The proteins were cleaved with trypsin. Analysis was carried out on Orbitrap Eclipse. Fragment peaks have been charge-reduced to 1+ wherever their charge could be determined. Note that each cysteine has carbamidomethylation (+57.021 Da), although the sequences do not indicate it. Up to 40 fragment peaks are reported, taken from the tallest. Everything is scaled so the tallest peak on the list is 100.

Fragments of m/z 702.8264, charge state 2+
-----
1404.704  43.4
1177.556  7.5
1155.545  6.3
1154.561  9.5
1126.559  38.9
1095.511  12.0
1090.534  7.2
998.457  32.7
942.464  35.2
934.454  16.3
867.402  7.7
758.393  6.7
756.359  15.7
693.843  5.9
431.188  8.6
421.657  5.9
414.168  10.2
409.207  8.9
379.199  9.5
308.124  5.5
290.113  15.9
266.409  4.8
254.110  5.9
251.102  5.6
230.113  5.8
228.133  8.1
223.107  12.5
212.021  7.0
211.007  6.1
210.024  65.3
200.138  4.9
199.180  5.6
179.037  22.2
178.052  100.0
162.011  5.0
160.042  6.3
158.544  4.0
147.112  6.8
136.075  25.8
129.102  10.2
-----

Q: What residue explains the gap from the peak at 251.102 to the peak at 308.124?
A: Taking the difference yields 57.022, in agreement with glycine (G), residue mass 57.021.

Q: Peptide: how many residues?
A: Residue count: 12.

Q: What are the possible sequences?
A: YSGVNQSM[Oxidation]LFDK [near certain]

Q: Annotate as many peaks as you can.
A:
* 129.102 = y1-18
* 136.075 = imm Y
* 147.112 = y1
* 223.107 = a2
* 251.102 = b2
* 290.113 = b3-18
* 308.124 = b3
* 409.207 = y3
* 756.359 = y6
* 867.402 = y7-17
* 998.457 = y8
* 1154.561 = y10

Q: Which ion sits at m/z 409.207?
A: The signal at m/z 409.207 is annotated y3: the last 3 residues (FDK), charge 1+.

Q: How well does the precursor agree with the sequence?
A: With a calculated m/z of 702.8268, the error comes to -0.6 ppm.

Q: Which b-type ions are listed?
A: b2 and b3.

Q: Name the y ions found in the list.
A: y1, y3, y6, y8 and y10.